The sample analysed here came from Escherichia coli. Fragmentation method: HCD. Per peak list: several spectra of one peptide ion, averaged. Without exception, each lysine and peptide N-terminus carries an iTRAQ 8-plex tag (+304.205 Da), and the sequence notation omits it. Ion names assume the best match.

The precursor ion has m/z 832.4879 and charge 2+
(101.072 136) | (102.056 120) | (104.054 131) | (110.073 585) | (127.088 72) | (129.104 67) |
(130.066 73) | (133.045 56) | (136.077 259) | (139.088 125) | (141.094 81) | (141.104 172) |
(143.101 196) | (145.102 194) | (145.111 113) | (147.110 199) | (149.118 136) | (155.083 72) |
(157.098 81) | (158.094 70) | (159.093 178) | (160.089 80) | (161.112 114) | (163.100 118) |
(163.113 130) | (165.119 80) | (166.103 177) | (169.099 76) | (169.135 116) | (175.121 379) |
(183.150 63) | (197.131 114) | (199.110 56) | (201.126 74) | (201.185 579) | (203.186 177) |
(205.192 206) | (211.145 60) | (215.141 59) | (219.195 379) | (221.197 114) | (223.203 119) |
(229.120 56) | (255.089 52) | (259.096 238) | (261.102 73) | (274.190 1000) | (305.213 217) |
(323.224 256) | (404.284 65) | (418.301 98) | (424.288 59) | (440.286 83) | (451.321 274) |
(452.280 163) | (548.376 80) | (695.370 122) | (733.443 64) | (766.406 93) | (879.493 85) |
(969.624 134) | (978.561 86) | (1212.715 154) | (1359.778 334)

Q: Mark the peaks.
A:
- y1 +R, 175.12
- y2 +V, 274.19
- y9, 969.62
- y12 +GAD, 1212.72
- b1 +F, 452.28
- b4 +GAD, 695.37
- b5 +A, 766.41
- b6 +L, 879.49
- b7 +V, 978.56
- y1-NH3, 158.09
- a1, 424.29
- tag ion, 305.21

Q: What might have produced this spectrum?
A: FGADALVLALDVR
Match confidence: 99%

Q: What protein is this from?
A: 1-(5-phosphoribosyl)-5-[(5-phosphoribosylamino)methylideneamino] imidazole-4-carboxamide isomerase (hisA, P10371), residues 119 to 131.

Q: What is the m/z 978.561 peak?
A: The peak at m/z 978.561 belongs to b7, i.e. the first 7 residues (FGADALV), charge 1+.